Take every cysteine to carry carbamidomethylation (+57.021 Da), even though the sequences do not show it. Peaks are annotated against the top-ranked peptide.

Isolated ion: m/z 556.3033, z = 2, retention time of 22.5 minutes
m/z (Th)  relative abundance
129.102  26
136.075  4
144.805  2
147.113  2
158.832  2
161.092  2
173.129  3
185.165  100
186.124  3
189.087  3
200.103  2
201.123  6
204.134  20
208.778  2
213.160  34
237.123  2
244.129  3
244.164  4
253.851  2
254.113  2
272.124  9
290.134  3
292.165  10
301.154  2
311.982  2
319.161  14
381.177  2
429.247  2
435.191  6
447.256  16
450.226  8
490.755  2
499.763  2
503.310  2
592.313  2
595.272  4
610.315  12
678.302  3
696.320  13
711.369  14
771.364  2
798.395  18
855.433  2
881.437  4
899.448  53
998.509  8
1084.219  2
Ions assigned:
ion	m/z
y1-H2O	129.102
Imm-Y	136.075
y1	147.113
int. TS-CO	161.092
int. VT-CO	173.129
a2	185.165
y2-H2O	186.124
int. TS	189.087
int. VT	201.123
y2	204.134
b2	213.160
int. KD	244.129
int. TST-H2O	272.124
int. TST	290.134
int. YK	292.165
y3-H2O	301.154
y3	319.161
y4-H2O	429.247
y4	447.256
y8++	450.226
y9-H2O++	490.755
y9++	499.763
y5-H2O	592.313
y5	610.315
y6	711.369
y7	798.395
y8-H2O	881.437
y8	899.448
y9	998.509
Sequence: IVTSTYKDGK
P(correct): 99%
Modifications: none
Chemical formula: C49H82N12O17
Monoisotopic mass: 1110.5921 Da
Error: -0.0 ppm
Matched intensity: 87%
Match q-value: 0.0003
Protein match: Cathepsin Z (CTSZ, Q9UBR2)
Species: Homo sapiens
Order not shown by the fragments: none

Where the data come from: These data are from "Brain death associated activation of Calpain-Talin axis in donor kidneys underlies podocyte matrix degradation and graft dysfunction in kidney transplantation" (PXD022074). Sample source (organism): Homo sapiens. Recorded for this sample: run type: fraction series; material: kidney cortex biopsy, pooled; fraction: gel slice 18. Proteins were cut into peptides with trypsin. Instrument for these spectra: Q Exactive HF.